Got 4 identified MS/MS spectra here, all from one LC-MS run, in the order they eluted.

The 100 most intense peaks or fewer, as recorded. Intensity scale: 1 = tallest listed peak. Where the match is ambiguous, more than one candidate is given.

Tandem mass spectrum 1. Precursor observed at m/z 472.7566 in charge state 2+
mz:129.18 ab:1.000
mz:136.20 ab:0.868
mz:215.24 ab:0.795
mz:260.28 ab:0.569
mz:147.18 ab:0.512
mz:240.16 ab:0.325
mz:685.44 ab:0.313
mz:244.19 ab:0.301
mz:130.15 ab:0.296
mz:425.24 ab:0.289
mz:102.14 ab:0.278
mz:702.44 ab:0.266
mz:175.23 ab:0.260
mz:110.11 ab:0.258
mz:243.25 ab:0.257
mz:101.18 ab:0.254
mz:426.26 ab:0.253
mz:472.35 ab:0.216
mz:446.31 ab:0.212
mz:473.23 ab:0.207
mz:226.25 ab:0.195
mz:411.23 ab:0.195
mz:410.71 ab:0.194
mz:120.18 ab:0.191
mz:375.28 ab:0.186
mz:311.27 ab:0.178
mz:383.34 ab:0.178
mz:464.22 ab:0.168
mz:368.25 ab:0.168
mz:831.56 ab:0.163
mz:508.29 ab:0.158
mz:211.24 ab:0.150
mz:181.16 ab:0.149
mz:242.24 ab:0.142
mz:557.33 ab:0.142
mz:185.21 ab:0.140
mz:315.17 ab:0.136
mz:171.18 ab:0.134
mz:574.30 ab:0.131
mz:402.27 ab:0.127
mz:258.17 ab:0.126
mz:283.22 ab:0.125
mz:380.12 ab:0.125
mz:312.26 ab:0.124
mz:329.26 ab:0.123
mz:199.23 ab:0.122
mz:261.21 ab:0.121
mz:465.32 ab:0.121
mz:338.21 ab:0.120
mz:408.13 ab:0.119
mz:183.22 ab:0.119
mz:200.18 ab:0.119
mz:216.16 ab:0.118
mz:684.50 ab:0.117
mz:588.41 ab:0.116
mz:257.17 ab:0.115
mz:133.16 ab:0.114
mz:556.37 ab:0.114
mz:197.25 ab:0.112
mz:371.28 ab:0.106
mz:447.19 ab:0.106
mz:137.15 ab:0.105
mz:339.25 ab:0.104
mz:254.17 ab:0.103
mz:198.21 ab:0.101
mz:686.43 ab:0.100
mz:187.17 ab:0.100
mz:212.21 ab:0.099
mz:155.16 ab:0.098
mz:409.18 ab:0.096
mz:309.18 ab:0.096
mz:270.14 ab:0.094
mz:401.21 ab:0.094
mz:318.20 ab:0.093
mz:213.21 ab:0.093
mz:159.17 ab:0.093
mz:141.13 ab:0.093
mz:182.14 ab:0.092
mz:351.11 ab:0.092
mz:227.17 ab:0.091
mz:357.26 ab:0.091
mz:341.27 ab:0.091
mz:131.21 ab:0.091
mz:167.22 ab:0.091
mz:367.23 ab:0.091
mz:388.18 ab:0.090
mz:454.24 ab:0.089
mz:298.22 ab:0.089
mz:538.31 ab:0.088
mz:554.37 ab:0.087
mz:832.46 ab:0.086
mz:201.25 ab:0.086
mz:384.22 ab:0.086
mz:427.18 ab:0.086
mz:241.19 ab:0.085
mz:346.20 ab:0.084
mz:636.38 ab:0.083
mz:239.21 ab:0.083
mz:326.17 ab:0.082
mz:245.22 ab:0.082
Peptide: LEQQADLK
Match probability: 99%
Other candidates: none
Chemical formula: C40H69N11O15 | Precursor error: +1.3 ppm | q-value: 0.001 | Source protein: Golgi membrane protein 1 isoform X1 (726956, A0A7M7FZC3) | Location: 88-95 | Organism: Apis mellifera
Ion assignments: 129.18 y1-H2O, 147.18 y1, 215.24 a2, 242.24 y2-H2O, 243.25 b2 or y2-NH3, 260.28 y2, 357.26 y3-H2O, 371.28 b3, 375.28 y3, 446.31 y4, 574.30 y5, 685.44 b6, 686.43 b6 13C, 702.44 y6, 831.56 y7, 832.46 y7 13C

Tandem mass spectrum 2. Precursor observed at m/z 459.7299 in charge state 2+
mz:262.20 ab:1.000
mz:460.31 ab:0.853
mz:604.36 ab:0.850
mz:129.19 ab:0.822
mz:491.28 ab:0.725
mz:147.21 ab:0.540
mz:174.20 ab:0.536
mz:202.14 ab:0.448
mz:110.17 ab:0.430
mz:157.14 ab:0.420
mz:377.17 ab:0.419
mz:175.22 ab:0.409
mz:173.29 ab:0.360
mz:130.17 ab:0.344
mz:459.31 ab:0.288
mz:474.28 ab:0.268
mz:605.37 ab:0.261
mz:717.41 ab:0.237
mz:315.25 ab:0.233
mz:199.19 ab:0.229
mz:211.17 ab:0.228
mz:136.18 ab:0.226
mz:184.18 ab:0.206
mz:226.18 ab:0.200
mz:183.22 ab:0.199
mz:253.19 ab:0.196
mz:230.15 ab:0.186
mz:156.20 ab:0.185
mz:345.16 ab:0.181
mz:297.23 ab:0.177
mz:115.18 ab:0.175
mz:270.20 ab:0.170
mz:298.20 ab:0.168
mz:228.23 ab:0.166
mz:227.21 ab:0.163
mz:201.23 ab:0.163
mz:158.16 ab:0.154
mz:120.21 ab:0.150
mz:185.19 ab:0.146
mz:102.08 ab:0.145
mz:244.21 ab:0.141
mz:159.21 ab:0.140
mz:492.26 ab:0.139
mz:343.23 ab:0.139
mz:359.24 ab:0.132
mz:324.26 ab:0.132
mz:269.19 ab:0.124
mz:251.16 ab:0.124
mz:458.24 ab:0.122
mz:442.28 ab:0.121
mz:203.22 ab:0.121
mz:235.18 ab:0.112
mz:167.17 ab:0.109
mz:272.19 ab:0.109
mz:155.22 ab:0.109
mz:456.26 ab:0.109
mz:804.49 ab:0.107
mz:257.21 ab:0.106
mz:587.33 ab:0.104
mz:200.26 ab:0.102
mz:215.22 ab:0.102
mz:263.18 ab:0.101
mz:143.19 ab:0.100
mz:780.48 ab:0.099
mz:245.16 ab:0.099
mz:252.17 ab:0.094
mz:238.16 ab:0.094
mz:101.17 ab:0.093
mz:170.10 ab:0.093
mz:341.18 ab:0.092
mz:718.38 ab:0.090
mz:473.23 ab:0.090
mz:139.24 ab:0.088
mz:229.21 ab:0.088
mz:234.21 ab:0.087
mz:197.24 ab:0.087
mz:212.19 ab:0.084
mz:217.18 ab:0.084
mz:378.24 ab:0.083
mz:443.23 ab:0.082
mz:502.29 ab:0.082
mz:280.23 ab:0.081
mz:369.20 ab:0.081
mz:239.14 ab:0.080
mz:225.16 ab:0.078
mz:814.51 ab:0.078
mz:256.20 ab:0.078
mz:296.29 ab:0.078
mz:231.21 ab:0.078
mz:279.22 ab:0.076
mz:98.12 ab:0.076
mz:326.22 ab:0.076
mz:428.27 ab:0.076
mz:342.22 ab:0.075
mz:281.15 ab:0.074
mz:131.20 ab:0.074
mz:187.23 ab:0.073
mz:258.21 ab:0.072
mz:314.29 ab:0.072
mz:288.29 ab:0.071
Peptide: NSLLNDDK
Match probability: 99%
Other candidates: none
Chemical formula: C37H63N11O16 | Precursor error: -0.2 ppm | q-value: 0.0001 | Source protein: Neprilysin-1 (100577845, A0A7M7GU97) | Location: 830-837 | Organism: Apis mellifera
Ion assignments: 129.19 y1-H2O, 147.21 y1, 174.20 a2, 184.18 b2-H2O, 202.14 b2, 244.21 y2-H2O, 262.20 y2, 297.23 b3-H2O, 315.25 b3, 359.24 y3-H2O or y6++, 377.17 y3, 378.24 y3 13C, 428.27 b4, 473.23 y4-H2O, 474.28 y4-NH3, 491.28 y4, 492.26 y4 13C, 587.33 y5-NH3, 604.36 y5, 605.37 y5 13C, 717.41 y6, 718.38 y6 13C, 804.49 y7

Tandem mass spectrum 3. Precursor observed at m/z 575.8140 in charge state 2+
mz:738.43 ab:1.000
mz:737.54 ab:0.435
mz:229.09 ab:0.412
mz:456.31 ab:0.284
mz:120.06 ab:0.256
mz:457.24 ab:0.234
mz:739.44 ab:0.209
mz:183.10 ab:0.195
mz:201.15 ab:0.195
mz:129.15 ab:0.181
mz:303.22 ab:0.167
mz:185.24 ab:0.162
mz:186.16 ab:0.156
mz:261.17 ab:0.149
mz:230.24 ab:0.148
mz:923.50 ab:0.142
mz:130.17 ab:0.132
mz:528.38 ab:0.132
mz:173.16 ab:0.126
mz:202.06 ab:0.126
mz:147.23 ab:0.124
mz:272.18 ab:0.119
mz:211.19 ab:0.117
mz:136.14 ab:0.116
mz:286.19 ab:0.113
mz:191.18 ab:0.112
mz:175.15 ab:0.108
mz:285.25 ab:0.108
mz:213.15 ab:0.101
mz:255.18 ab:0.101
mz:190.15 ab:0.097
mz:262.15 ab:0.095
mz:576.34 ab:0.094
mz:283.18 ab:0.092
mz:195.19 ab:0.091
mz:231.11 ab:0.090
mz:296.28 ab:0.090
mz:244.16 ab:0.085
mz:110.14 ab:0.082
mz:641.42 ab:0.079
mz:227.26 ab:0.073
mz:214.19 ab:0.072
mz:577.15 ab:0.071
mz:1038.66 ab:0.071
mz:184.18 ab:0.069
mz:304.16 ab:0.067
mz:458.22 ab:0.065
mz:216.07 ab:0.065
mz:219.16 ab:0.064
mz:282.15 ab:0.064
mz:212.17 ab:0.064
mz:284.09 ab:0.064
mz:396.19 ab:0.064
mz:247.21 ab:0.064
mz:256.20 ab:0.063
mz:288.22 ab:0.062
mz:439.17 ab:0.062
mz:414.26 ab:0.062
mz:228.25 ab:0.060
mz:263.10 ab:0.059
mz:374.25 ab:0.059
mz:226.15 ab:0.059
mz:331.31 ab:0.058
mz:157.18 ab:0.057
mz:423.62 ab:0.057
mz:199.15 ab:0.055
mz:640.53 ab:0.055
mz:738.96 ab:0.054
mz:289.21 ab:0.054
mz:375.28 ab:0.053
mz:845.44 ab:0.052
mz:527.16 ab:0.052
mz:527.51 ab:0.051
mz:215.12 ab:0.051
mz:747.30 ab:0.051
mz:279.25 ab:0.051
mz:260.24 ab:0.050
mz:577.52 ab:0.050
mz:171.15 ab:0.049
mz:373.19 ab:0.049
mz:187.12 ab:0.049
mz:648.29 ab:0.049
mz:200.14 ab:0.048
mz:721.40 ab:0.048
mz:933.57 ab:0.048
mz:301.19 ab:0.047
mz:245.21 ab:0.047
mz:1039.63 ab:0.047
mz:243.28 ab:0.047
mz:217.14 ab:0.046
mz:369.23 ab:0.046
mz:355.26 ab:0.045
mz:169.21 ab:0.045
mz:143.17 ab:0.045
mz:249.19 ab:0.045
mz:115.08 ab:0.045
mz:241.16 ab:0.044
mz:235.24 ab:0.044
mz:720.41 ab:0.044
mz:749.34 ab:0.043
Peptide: IDGQPLAPSPR
Match probability: 99%
Other candidates: none
Chemical formula: C50H83N15O16 | Precursor error: -0.7 ppm | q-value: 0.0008 | Source protein: Inactive tyrosine-protein kinase 7 (LOC410685, A0A7M7GZA9) | Location: 60-70 | Organism: Apis mellifera
Ion assignments: 157.18 y1-H2O, 175.15 y1, 201.15 a2, 211.19 b2-H2O, 229.09 b2, 255.18 y2-NH3 or y5-H2O++, 272.18 y2, 286.19 b3, 396.19 b4-H2O, 414.26 b4, 456.31 y4, 720.41 y7-NH3, 737.54 y7

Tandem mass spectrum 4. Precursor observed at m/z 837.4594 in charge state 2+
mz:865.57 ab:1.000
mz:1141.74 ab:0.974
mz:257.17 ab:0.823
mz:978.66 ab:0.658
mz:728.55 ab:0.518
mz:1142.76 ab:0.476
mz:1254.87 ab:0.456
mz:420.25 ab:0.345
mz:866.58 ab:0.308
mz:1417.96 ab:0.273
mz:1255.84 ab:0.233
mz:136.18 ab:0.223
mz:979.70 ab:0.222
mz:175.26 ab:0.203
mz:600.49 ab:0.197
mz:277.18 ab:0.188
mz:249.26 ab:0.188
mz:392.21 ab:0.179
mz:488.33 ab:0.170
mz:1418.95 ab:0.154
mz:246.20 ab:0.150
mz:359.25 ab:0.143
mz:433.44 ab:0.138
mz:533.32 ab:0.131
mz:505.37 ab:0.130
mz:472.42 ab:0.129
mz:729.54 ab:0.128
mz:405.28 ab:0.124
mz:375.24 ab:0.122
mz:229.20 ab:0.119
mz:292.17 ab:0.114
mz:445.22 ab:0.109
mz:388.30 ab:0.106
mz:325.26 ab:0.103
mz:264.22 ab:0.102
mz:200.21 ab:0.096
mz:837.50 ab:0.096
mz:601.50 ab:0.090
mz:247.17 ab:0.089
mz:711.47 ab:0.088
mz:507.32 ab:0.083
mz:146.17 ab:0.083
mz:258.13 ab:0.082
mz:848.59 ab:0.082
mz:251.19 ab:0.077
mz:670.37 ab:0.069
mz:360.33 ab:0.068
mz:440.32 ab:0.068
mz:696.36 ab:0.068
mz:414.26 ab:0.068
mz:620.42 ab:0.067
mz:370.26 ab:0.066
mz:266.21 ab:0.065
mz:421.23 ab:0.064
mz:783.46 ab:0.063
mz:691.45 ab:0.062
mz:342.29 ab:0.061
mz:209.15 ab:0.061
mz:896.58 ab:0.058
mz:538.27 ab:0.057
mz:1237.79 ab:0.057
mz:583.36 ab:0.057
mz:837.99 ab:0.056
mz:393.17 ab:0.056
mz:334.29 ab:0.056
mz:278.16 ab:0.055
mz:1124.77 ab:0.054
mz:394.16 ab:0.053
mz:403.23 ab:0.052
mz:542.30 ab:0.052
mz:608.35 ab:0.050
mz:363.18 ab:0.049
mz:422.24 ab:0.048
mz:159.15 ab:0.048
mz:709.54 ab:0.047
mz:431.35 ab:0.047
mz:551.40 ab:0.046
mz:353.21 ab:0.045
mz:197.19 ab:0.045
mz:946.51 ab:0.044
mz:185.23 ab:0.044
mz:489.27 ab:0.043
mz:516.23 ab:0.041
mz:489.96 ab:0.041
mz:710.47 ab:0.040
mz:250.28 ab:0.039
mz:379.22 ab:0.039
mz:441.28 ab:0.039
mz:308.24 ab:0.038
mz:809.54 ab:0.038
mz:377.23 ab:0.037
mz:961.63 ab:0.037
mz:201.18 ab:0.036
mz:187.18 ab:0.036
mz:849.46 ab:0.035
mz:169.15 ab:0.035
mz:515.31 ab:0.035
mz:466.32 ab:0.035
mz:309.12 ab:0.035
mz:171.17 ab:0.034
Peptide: GAQYLYLHQQLLAR
Match probability: 99%
Other candidates: none
Chemical formula: C77H120N22O20 | Precursor error: -0.4 ppm | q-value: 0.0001 | Source protein: Hexamerin 110 (Hex110, A0A7M6UMR7) | Location: 273-286 | Organism: Apis mellifera
Ion assignments: 136.18 imm Y, 175.26 y1, 229.20 a3 or y2-NH3, 246.20 y2, 257.17 b3, 342.29 y3-NH3, 359.25 y3, 392.21 a4, 403.23 b4-NH3, 420.25 b4, 421.23 b4 13C, 433.44 y7++, 472.42 y4, 489.96 y8++, 505.37 a5, 515.31 b5-H2O, 516.23 b5-NH3, 533.32 b5, 583.36 y5-NH3, 600.49 y5, 601.50 y5 13C, 696.36 b6, 709.54 y11++, 711.47 y6-NH3, 728.55 y6, 729.54 y6 13C, 809.54 b7, 848.59 y7-NH3, 849.46 y7-NH3 13C, 865.57 y7, 866.58 y7 13C, 946.51 b8, 961.63 y8-NH3, 978.66 y8, 979.70 y8 13C, 1124.77 y9-NH3, 1141.74 y9, 1142.76 y9 13C, 1237.79 y10-NH3, 1254.87 y10, 1255.84 y10 13C, 1417.96 y11, 1418.95 y11 13C

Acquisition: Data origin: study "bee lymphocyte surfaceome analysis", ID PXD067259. The sample is from Apis mellifera. Conditions of this sample: material: hemocytes; extract: cell-surface tryptic shaving peptides. Proteolytic enzyme: trypsin. Spectra were recorded on Orbitrap Exploris 240 using HCD fragmentation. The fragment scans are low resolution (about ±0.5 m/z).